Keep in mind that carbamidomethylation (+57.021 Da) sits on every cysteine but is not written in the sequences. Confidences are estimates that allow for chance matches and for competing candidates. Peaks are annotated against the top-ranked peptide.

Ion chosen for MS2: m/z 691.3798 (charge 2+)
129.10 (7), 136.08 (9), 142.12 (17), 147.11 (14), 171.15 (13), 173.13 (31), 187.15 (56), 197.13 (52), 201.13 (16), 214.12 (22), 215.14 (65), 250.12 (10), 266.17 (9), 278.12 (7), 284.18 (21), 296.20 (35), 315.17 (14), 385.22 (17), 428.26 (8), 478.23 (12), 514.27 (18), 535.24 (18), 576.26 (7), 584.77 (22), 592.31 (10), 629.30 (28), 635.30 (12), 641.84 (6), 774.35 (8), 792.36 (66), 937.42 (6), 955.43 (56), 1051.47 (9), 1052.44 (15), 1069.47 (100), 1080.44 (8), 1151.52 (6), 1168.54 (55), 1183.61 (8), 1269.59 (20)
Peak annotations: 147.11 -> y1, 171.15 -> a2, 201.13 -> y2-NH3, 592.31 -> y11++, 641.84 -> y12++, 1183.61 -> y11
Peptide matches:
1. VVDAGTHEELLAK (prob. 65%)

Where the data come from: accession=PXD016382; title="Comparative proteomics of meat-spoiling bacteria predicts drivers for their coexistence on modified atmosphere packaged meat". Protein digestion was performed with trypsin. Spectra were acquired by HCD fragmentation; the instrument was Q Exactive HF-X.